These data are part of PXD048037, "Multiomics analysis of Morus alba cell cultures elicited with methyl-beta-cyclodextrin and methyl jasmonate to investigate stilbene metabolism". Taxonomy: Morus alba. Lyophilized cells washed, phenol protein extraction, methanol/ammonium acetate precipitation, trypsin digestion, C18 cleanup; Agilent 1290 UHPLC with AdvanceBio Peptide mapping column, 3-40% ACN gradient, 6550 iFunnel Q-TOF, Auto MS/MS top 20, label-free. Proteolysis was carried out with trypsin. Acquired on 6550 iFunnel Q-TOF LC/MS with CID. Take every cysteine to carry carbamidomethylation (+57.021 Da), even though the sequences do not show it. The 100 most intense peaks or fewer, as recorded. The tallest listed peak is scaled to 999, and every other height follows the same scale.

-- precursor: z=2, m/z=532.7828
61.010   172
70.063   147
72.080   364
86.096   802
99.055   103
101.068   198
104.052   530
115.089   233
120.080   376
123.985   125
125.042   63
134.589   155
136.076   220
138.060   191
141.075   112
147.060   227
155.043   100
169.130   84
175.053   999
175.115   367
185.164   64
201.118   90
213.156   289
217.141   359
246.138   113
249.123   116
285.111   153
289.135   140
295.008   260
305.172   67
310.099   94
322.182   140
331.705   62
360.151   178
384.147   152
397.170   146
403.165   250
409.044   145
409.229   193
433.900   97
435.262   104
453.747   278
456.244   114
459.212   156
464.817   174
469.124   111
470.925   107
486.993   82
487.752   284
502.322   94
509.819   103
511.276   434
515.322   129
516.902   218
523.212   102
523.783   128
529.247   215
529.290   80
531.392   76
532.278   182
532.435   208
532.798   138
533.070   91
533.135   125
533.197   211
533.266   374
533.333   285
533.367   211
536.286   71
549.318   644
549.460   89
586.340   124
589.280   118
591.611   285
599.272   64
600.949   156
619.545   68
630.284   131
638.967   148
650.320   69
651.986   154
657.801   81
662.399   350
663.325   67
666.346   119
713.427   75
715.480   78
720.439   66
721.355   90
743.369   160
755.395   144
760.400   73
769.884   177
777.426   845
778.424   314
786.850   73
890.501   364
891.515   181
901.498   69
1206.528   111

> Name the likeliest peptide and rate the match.
[Carbamyl]-MLDINLFR
Certainty: 90%

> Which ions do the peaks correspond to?
86.096 is immonium L/I; 104.052 is immonium M; 120.080 is immonium F; 147.060 is a1; 175.053 is b1; 322.182 is y2; 331.705 is y5^2; 403.165 is b3; 456.244 is internal-LDIN; 523.783 is precursor-H2O^2; 549.318 is y4; 630.284 is b5; 662.399 is y5; 743.369 is b6; 760.400 is y6-NH3; 777.426 is y6; 778.424 is y6 13C; 890.501 is y7

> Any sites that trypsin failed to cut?
No site was missed.

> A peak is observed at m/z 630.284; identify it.
The peak at m/z 630.284 belongs to b5, i.e. the first 5 residues (MLDIN), charge 1+.

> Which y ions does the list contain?
y2, y4, y5, y6 and y7.